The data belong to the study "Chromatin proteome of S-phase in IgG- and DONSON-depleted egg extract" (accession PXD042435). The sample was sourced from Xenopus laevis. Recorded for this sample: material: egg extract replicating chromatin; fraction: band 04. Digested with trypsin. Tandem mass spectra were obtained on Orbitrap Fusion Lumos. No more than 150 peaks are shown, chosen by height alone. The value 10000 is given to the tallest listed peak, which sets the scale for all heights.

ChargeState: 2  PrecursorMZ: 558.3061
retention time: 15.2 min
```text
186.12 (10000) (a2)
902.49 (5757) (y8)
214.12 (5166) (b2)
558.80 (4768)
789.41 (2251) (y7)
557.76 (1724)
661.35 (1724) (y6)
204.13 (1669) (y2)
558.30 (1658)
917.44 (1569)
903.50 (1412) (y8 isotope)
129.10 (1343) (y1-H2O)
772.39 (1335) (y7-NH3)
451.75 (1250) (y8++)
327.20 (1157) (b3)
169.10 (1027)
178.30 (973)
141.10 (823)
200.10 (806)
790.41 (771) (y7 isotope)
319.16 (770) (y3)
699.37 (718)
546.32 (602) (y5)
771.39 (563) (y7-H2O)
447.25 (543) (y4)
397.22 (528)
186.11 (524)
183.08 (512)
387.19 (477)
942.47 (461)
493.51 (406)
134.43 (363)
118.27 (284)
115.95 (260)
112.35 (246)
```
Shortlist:
1) NVLQDVKDGK 0.99
Modifications: none; Error: -0.5 ppm; Intensity explained: 67%; Backbone bonds with an ion: 7 of 9; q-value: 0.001; Measured neutral mass: 1114.598 Da